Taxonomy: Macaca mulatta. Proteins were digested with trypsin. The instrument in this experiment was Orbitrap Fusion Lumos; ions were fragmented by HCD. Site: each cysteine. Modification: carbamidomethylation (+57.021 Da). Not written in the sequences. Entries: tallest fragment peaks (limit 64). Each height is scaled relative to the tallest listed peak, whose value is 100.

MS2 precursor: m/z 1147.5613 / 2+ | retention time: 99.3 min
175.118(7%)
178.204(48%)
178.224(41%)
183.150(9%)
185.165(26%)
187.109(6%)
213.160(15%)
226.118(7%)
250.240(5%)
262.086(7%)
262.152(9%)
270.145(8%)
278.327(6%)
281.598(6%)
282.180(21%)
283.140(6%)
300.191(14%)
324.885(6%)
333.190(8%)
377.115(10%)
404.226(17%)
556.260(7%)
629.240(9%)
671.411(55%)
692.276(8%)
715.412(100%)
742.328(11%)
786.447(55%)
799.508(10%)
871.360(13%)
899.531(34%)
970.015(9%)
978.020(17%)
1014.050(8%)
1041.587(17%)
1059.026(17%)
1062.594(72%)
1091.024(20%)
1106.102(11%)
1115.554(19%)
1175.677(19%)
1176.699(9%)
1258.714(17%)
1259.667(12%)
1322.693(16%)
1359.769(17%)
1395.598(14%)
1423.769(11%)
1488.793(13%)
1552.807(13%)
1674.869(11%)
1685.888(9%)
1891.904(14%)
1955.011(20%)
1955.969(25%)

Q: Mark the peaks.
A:
m/z 175.118: y1 +R
m/z 262.152: y2 +S
m/z 333.190: y3 +A
m/z 404.226: y4 +A
m/z 715.412: y7 +PTL
m/z 786.447: y8 +A
m/z 899.531: y9 +L
m/z 1062.594: y10 +Y
m/z 1175.677: y11 +I
m/z 1322.693: y12 +M[Oxidation]
m/z 1423.769: y13 +T
m/z 1552.807: y14 +Q[Deamidated]
m/z 1091.024: y20^2
m/z 556.260: b5
m/z 742.328: b7 +GE
m/z 871.360: b8 +Q[Deamidated]
m/z 1395.598: b12
m/z 1258.714: y12-64
m/z 1359.769: y13-64
m/z 1674.869: y16-64
m/z 1059.026: y20-64^2
m/z 183.150: a2
m/z 226.118: int. PQ
m/z 270.145: int. APT
m/z 282.180: int. LAP
m/z 283.140: int. PQG
m/z 629.240: int. PQGCGE

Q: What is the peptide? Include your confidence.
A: LPQGCGEQ[Deamidated]TM[Oxidation]IYLAPTLAASR - confident, 99%

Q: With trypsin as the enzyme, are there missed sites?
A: Missed sites: 0.